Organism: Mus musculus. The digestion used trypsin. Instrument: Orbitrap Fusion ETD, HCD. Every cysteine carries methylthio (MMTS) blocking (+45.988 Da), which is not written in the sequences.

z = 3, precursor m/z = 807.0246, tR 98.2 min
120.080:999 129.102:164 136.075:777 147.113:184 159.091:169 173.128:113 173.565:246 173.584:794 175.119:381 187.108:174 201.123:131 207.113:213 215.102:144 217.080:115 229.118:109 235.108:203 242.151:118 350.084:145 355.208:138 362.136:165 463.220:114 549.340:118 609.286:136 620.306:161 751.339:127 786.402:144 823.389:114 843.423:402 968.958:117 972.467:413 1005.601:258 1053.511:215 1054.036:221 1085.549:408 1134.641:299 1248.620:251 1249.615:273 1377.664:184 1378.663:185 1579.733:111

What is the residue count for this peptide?
Its length is 20 residues.

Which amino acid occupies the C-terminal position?
Residue: arginine (R).

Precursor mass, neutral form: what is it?
Neutral mass: 2418.052 Da; formula: (m/z − 1.00728) × 3.

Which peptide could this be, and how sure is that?
FSLDVCEAMEYLEGNNFVHR, 0.99

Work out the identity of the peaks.
120.080 → F immonium
136.075 → Y immonium
173.128 → int SL-28
175.119 → y1
187.108 → int DV-28
201.123 → int SL
207.113 → a2
215.102 → int DV
229.118 → int LD
235.108 → b2
350.084 → int CEA
463.220 → b4
786.402 → y6
843.423 → y7
972.467 → y8
1085.549 → y9
1248.620 → y10
1249.615 → y10 13C
1377.664 → y11
1378.663 → y11 13C
1579.733 → y13